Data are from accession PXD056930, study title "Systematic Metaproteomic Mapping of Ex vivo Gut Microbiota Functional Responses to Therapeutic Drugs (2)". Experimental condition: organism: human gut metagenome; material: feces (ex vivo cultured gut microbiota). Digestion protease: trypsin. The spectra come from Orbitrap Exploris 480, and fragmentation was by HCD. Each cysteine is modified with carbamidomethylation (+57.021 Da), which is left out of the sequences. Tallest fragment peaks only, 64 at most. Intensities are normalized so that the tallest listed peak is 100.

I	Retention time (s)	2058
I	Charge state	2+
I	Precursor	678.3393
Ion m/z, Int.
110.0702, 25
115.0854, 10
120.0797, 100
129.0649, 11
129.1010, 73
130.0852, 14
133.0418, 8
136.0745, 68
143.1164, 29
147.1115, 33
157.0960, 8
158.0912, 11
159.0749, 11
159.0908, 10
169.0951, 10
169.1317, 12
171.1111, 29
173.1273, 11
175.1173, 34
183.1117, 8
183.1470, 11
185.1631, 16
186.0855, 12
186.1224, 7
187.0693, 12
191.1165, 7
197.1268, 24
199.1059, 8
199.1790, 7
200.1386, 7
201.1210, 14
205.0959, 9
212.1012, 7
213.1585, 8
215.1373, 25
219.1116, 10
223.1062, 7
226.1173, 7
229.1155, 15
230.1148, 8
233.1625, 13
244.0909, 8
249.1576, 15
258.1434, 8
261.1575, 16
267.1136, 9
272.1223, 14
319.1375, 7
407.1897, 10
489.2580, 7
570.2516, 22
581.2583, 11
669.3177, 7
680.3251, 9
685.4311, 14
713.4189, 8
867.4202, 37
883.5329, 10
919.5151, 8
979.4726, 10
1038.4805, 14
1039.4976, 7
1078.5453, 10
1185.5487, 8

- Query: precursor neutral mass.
  Result 1354.664 Da; calc: (m/z − 1.00728) × 2.

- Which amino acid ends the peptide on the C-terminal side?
  Lysine, symbol K.

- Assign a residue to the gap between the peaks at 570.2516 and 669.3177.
  The residue matching the gap of 99.0661 is valine (V), residue mass 99.0684.

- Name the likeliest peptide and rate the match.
  VAFGNPTVYMEK (confident)

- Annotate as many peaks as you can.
  120.08 -> imm(F), 129.10 -> y1-H2O, 130.09 -> y1-NH3, 136.07 -> imm(Y), 143.12 -> a2, 147.11 -> y1, 171.11 -> b2, 258.14 -> y2-H2O, 319.14 -> int. FGN, 407.19 -> y3, 570.25 -> y4, 669.32 -> y5, 867.42 -> y7, 1038.48 -> y9, 1185.55 -> y10

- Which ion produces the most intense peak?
  The ion observed at m/z 120.0797 is imm(F). It represents the immonium ion of phenylalanine.